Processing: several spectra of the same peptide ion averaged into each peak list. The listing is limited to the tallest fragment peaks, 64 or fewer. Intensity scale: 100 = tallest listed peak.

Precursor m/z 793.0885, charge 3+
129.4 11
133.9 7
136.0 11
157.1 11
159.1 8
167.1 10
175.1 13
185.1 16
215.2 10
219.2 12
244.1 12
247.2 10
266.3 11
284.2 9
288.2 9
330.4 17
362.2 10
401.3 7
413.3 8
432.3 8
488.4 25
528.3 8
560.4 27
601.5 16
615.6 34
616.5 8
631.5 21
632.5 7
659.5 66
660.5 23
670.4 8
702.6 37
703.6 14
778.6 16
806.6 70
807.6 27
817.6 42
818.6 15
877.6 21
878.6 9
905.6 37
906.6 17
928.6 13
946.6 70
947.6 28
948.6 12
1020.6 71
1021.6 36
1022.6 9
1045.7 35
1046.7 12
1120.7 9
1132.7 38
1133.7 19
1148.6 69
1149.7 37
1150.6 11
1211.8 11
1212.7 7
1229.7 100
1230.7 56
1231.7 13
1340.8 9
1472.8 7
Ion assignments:
- 157.1: y1-H2O
- 175.1: y1
- 288.2: y2
- 330.4: b5++
- 401.3: y3
- 432.3: b3
- 488.4: y4
- 560.4: b4
- 601.5: y5
- 615.6: y11++
- 631.5: a5
- 659.5: b5
- 660.5: b5 isotope
- 670.4: y12-H2O++
- 702.6: y6
- 703.6: y6 isotope
- 806.6: b6
- 807.6: b6 isotope
- 817.6: y7
- 818.6: y7 isotope
- 877.6: a7
- 905.6: b7
- 906.6: b7 isotope
- 928.6: y8-H2O
- 946.6: y8
- 947.6: y8 isotope
- 1020.6: b8
- 1021.6: b8 isotope
- 1045.7: y9
- 1046.7: y9 isotope
- 1120.7: a9
- 1132.7: y10
- 1133.7: y10 isotope
- 1148.6: b9
- 1149.7: b9 isotope
- 1211.8: y11-H2O
- 1229.7: y11
- 1230.7: y11 isotope
- 1340.8: y12-NH3
- 1472.8: y13
Sequences that fit:
#1 RFQQVFVDQPSVEDTISILR: 99%
Chemical formula: C106H169N29O33
Monoisotopic mass: 2376.2438 Da
Cleavages seen: 17 of 19
Residues whose order the peaks leave open: R1-Q3

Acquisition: Sample species: Zea mays. For these spectra the fragmentation method was HCD. Expect fragment mass errors of up to 0.5 m/z.